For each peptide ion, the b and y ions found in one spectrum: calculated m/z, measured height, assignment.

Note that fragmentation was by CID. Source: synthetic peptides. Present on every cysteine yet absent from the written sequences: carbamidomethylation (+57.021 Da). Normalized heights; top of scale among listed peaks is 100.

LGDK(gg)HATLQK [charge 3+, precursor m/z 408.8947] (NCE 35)
147.113 : 3.0 (y1)
171.113 : 4.0 (b2)
280.674 : 1.0 (y5^2)
286.140 : 6.0 (b3)
333.172 : 5.0 (b5^2)
349.203 : 3.0 (y6^2)
368.690 : 3.0 (b6^2)
388.255 : 4.0 (y3)
419.214 : 1.0 (b7^2)
470.272 : 19.0 (y7^2)
475.756 : 2.0 (b8^2)
489.303 : 28.0 (y4)
528.278 : 39.0 (b4)
539.786 : 8.0 (b9^2)
556.296 : 100.0 (y9^2)
560.340 : 5.0 (y5)
697.399 : 2.0 (y6)

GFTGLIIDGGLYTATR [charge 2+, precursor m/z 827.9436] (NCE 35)
276.167 : 4.0 (y2)
306.145 : 3.0 (b3)
347.204 : 7.0 (y3)
363.166 : 1.0 (b4)
419.725 : 3.0 (y8^2)
448.251 : 31.0 (y4)
476.250 : 34.0 (b5)
477.238 : 9.0 (y9^2)
533.780 : 4.0 (y10^2)
589.334 : 37.0 (b6)
590.322 : 5.0 (y11^2)
611.315 : 37.0 (y5)
675.375 : 4.0 (y13^2)
702.419 : 25.0 (b7)
724.399 : 12.0 (y6)
725.899 : 12.0 (y14^2)
781.420 : 25.0 (y7)
799.433 : 18.0 (y15^2)
817.445 : 24.0 (b8)
838.442 : 55.0 (y8)
874.467 : 10.0 (b9)
931.488 : 8.0 (b10)
953.469 : 79.0 (y9)
1044.572 : 26.0 (b11)
1066.553 : 100.0 (y10)
1179.637 : 56.0 (y11)
1207.636 : 25.0 (b12)
1292.721 : 4.0 (y12)
1308.683 : 11.0 (b13)
1349.742 : 5.0 (y13)
1379.721 : 7.0 (b14)
1480.768 : 5.0 (b15)

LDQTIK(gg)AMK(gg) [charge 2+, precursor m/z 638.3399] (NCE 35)
229.118 : 3.0 (b2)
261.156 : 43.0 (y1)
353.189 : 1.0 (y4^2)
357.177 : 10.0 (b3)
392.196 : 37.0 (y2)
407.227 : 1.0 (b6^2)
409.731 : 2.0 (y5^2)
442.745 : 1.0 (b7^2)
458.225 : 12.0 (b4)
460.255 : 2.0 (y6^2)
463.233 : 49.0 (y3)
508.266 : 2.0 (b8^2)
524.284 : 20.0 (y7^2)
571.309 : 34.0 (b5)
581.798 : 26.0 (y8^2)
705.371 : 100.0 (y4)
813.446 : 33.0 (b6)
818.455 : 21.0 (y5)
884.484 : 20.0 (b7)
919.503 : 19.0 (y6)
1015.524 : 41.0 (b8)
1047.562 : 2.0 (y7)

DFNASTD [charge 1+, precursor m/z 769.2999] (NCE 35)
235.092 : 4.3 (y2)
263.103 : 3.3 (b2)
377.146 : 20.7 (b3)
393.162 : 3.3 (y4)
448.183 : 100.0 (b4)
507.205 : 29.3 (y5)
535.215 : 83.7 (b5)
636.262 : 67.4 (b6)

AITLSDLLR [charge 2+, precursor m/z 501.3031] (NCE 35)
175.119 : 7.0 (y1)
185.128 : 23.0 (b2)
286.176 : 18.0 (b3)
288.203 : 9.0 (y2)
399.260 : 12.0 (b4)
401.287 : 6.0 (y3)
409.243 : 35.0 (y7^2)
465.785 : 4.0 (y8^2)
486.292 : 15.0 (b5)
516.314 : 16.0 (y4)
601.319 : 3.0 (b6)
603.346 : 48.0 (y5)
714.403 : 6.0 (b7)
716.430 : 25.0 (y6)
817.478 : 100.0 (y7)
827.487 : 9.0 (b8)

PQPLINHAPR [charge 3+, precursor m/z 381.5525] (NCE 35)
226.119 : 19.0 (b2)
240.638 : 3.0 (y4^2)
272.172 : 4.0 (y2)
297.659 : 2.0 (y5^2)
343.209 : 6.0 (y3)
354.201 : 2.0 (y6^2)
400.724 : 3.0 (b7^2)
410.743 : 2.0 (y7^2)
436.255 : 4.0 (b4)
459.269 : 100.0 (y8^2)
480.268 : 2.0 (y4)
549.340 : 1.0 (b5)
594.311 : 2.0 (y5)
707.395 : 2.0 (y6)

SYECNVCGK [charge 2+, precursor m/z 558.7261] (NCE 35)
204.134 : 12.0 (y2)
251.103 : 33.0 (b2)
364.165 : 43.0 (y3)
380.145 : 12.0 (b3)
433.678 : 41.0 (y7^2)
463.233 : 10.0 (y4)
515.210 : 9.0 (y8^2)
540.176 : 10.0 (b4)
577.276 : 16.0 (y5)
654.219 : 3.0 (b5)
737.307 : 56.0 (y6)
753.287 : 14.0 (b6)
866.349 : 100.0 (y7)
913.318 : 16.0 (b7)
970.339 : 4.0 (b8)

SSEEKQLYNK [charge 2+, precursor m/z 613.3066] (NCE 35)
261.156 : 60.4 (y2)
304.114 : 10.3 (b3)
397.232 : 12.1 (y6^2)
424.219 : 94.8 (y3)
433.157 : 36.2 (b4)
461.753 : 20.7 (y7^2)
483.232 : 8.6 (b8^2)
526.275 : 41.4 (y8^2)
537.303 : 79.3 (y4)
540.254 : 8.6 (b9^2)
561.251 : 43.1 (b5)
569.791 : 48.3 (y9^2)
665.362 : 86.2 (y5)
689.310 : 43.1 (b6)
793.457 : 100.0 (y6)
802.394 : 65.5 (b7)
922.499 : 67.2 (y7)
965.457 : 68.9 (b8)
1051.542 : 27.6 (y8)
1079.500 : 32.8 (b9)

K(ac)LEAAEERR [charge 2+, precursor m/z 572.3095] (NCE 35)
175.119 : 37.0 (y1)
242.642 : 4.0 (b4^2)
278.160 : 2.0 (b5^2)
284.197 : 57.0 (b2)
295.156 : 1.0 (y4^2)
330.675 : 2.0 (y5^2)
331.220 : 100.0 (y2)
366.193 : 91.0 (y6^2)
413.239 : 64.0 (b3)
430.715 : 23.0 (y7^2)
460.263 : 60.0 (y3)
484.277 : 17.0 (b4)
485.254 : 6.0 (b8^2)
487.257 : 15.0 (y8^2)
555.314 : 29.0 (b5)
589.305 : 7.0 (y4)
660.342 : 14.0 (y5)
684.356 : 23.0 (b6)
731.379 : 41.0 (y6)
813.399 : 40.0 (b7)
860.422 : 17.0 (y7)
969.500 : 51.0 (b8)
973.506 : 3.0 (y8)